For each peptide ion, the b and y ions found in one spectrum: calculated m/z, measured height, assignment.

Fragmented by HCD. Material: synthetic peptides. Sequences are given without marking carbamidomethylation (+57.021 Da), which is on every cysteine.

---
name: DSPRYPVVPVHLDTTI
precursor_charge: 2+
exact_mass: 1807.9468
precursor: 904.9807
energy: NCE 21
mz: [456.220, 562.308, 619.283, 624.330, 680.872, 699.367, 738.386, 788.910, 803.951, 815.405, 839.433, 847.467, 895.488, 914.473, 994.557, 1110.594, 1190.678, 1247.653]
intensity: [42, 80, 95, 260, 417, 178, 491, 556, 226, 85, 623, 999, 796, 853, 79, 125, 71, 82]
ann: ["b(4)+", "y(5)+", "b(5)+", "b(11)++", "b(12)++", "y(6)+", "b(13)++", "b(14)++", "y(14)++", "b(7)+", "b(15)++", "y(15)++", "y(8)+", "b(8)+", "y(9)+", "b(10)+", "y(11)+", "b(11)+"]

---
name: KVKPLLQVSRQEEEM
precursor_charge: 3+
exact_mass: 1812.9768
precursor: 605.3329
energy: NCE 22
mz: [150.058, 228.171, 279.101, 340.247, 356.266, 404.276, 408.144, 453.810, 454.693, 497.326, 504.227, 566.402, 568.256, 575.377, 624.798, 639.406, 679.487, 703.928, 729.867, 768.449, 793.914, 807.545, 821.346, 832.970, 843.448, 908.378, 1007.446, 1135.505]
intensity: [471, 23, 119, 48, 28, 109, 33, 136, 14, 30, 34, 13, 43, 44, 16, 60, 46, 154, 27, 533, 31, 27, 34, 999, 102, 137, 119, 36]
ann: ["y(1)+", "b(2)+", "y(2)+", "b(6)++", "b(3)+", "b(7)++", "y(3)+", "b(8)++", "y(7)++", "b(9)++", "y(8)++", "b(5)+", "y(9)++", "b(10)++", "y(10)++", "b(11)++", "b(6)+", "b(12)++", "y(12)++", "b(13)++", "y(13)++", "b(7)+", "y(6)+", "b(14)++", "y(14)++", "y(7)+", "y(8)+", "y(9)+"]

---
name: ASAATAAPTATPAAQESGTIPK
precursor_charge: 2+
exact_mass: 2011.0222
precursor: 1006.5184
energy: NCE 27
mz: [159.076, 230.114, 244.166, 301.151, 357.250, 402.198, 473.235, 515.319, 544.273, 602.351, 731.393, 734.886, 742.373, 770.404, 813.410, 859.452, 914.458, 930.489, 1098.579, 1199.627, 1270.664, 1371.711, 1468.764, 1539.801, 1610.838, 1711.886]
intensity: [8, 29, 99, 60, 10, 69, 207, 13, 199, 31, 21, 155, 18, 98, 27, 23, 29, 25, 253, 115, 49, 37, 999, 157, 53, 16]
ann: ["b(2)+", "b(3)+", "y(2)+", "b(4)+", "y(3)+", "b(5)+", "b(6)+", "y(5)+", "b(7)+", "y(6)+", "y(7)+", "y(15)++", "b(9)+", "y(16)++", "b(10)+", "y(8)+", "b(11)+", "y(9)+", "y(11)+", "y(12)+", "y(13)+", "y(14)+", "y(15)+", "y(16)+", "y(17)+", "y(18)+"]

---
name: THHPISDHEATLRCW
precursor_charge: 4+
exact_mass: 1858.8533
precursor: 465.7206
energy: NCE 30
mz: [188.590, 205.097, 239.114, 293.658, 309.147, 317.660, 337.174, 352.162, 365.128, 368.184, 375.841, 376.173, 394.688, 403.703, 409.523, 463.217, 463.219, 473.226, 495.570, 499.252, 521.229, 527.739, 536.753, 541.256, 552.595, 563.257, 586.310, 586.943, 594.267, 613.781, 634.313, 637.783, 694.325, 735.361, 742.851, 788.369, 806.398, 811.381, 935.440, 1072.499, 1274.558]
intensity: [89, 79, 601, 41, 268, 20, 23, 582, 107, 53, 232, 999, 135, 21, 33, 461, 461, 17, 321, 19, 318, 137, 174, 68, 32, 64, 14, 112, 33, 46, 378, 378, 146, 705, 203, 164, 564, 16, 154, 18, 10]
ann: ["b(3)++", "y(1)+", "b(2)+", "b(5)++", "b(8)+++", "y(4)++", "b(6)++", "b(9)+++", "y(2)+", "y(5)++", "b(10)+++", "b(3)+", "b(7)++", "y(6)++", "b(11)+++", "b(8)++", "y(11)+++", "b(4)+", "y(12)+++", "b(13)+++", "y(3)+", "b(9)++", "y(8)++", "y(13)+++", "b(14)+++", "b(10)++", "b(5)+", "y(14)+++", "y(9)++", "b(11)++", "y(4)+", "y(10)++", "y(11)++", "y(5)+", "y(12)++", "b(7)+", "y(6)+", "y(13)++", "y(7)+", "y(8)+", "y(10)+"]

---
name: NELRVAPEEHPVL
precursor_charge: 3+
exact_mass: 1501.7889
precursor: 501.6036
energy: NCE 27
mz: [132.102, 231.170, 244.093, 257.143, 306.677, 328.223, 342.195, 410.714, 446.232, 455.243, 465.282, 513.278, 573.817, 588.294, 594.325, 612.346, 630.359, 683.383, 686.354, 694.880, 723.367, 820.420, 1038.521]
intensity: [430, 41, 198, 106, 170, 227, 128, 896, 124, 38, 85, 87, 130, 84, 94, 224, 999, 389, 195, 212, 116, 885, 52]
ann: ["y(1)+", "y(2)+", "b(2)+", "b(4)++", "b(5)++", "y(3)+", "b(6)++", "y(7)++", "y(8)++", "b(8)++", "y(4)+", "b(4)+", "y(10)++", "b(10)++", "y(5)+", "b(5)+", "y(11)++", "b(6)+", "b(12)++", "y(12)++", "y(6)+", "y(7)+", "b(9)+"]

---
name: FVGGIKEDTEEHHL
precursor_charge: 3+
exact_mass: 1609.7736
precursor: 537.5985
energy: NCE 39
mz: [132.102, 247.144, 269.161, 361.187, 406.220, 505.215, 535.262, 569.262, 603.288, 654.315, 664.305, 682.826, 765.353, 880.380, 1009.422, 1137.517]
intensity: [241, 186, 999, 16, 256, 28, 89, 188, 105, 28, 44, 152, 117, 165, 276, 138]
ann: ["y(1)+", "b(2)+", "y(2)+", "b(4)+", "y(3)+", "y(8)++", "y(4)+", "y(9)++", "b(11)++", "y(11)++", "y(5)+", "y(12)++", "y(6)+", "y(7)+", "y(8)+", "y(9)+"]